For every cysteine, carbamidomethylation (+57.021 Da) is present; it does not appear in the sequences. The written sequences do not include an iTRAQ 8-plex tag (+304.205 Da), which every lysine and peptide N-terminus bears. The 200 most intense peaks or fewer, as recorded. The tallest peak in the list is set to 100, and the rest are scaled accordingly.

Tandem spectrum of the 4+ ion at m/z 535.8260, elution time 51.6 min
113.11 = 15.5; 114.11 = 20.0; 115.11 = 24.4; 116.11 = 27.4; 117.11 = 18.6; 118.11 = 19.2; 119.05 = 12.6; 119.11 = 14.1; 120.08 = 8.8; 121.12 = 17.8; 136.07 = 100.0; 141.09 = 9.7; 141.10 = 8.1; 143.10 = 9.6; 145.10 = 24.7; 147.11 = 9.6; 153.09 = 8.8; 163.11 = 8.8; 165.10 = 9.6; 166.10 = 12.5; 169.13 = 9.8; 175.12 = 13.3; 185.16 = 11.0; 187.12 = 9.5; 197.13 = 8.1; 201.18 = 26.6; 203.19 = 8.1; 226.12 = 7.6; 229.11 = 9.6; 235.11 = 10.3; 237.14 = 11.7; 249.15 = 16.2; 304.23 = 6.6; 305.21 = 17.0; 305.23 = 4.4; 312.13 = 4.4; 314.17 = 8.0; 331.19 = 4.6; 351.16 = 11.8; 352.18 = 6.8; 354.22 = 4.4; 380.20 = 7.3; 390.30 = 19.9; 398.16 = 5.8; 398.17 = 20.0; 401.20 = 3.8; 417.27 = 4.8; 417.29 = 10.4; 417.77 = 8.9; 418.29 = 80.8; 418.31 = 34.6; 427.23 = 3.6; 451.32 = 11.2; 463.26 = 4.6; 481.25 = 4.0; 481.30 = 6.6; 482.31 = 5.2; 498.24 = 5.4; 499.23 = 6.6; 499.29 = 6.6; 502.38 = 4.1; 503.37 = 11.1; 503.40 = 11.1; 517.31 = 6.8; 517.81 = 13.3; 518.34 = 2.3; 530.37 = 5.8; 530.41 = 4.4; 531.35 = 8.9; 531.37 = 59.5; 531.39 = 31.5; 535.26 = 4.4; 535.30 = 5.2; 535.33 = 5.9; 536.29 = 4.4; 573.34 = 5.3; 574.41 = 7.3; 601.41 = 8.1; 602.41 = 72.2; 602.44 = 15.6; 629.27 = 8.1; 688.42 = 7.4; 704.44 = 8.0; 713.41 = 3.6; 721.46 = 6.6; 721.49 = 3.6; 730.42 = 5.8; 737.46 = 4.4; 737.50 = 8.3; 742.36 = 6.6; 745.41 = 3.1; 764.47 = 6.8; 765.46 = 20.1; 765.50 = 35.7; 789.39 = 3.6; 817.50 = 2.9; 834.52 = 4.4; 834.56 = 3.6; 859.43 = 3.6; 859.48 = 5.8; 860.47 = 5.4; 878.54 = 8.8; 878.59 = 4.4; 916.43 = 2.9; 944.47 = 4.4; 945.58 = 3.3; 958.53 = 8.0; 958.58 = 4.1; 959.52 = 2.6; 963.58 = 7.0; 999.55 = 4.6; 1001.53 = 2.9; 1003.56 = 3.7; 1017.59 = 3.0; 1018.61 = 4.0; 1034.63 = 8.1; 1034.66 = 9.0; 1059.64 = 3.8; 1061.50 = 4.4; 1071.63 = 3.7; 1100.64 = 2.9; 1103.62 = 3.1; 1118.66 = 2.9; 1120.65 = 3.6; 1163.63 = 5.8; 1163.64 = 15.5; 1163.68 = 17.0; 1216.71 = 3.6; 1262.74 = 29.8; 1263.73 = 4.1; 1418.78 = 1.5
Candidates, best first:
#1 LLAYLVEAEINKR (confident)
Chemical formula: C84[13C]14H166N24[15N]2O26 | Theoretical neutral mass: 2139.2877 Da | Share of listed intensity explained: 44% | Bonds covered: 11 of 12 | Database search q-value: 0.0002 | Organism: Arachis hypogaea | Measured neutral mass: 2139.275 Da
Explained peaks:
  113.11 reporter ion
  114.11 reporter ion
  115.11 reporter ion
  116.11 reporter ion
  117.11 reporter ion
  118.11 reporter ion
  119.11 reporter ion
  121.12 reporter ion
  136.07 imm Y
  175.12 y_1
  305.21 cleaved tag
  314.17 internal-AEI
  390.30 a_1
  417.77 y_4^2
  418.29 b_1
  503.37 a_2
  517.81 y_6^2
  531.39 b_2
  573.34 y_7-H2O^2
  574.41 a_3
  602.41 b_3
  688.42 y_9^2
  704.44 y_3-NH3
  721.46 y_3
  817.50 y_4-NH3
  878.54 b_5
  945.58 y_5-H2O
  963.58 y_5
  1017.59 y_6-NH3
  1034.63 y_6
  1163.68 y_7
  1262.74 y_8
  1263.73 y_8 13C

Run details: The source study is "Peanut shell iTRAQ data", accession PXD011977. Taxon: Arachis hypogaea. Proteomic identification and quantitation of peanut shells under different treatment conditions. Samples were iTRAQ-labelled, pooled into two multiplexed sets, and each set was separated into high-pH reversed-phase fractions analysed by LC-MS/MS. Experimental condition: run type: fraction series; material: shell; extract: high-pH reversed-phase peptide fraction; itraq channels: mixed treatment conditions. Digestion enzyme: trypsin. These spectra were measured on TripleTOF 5600.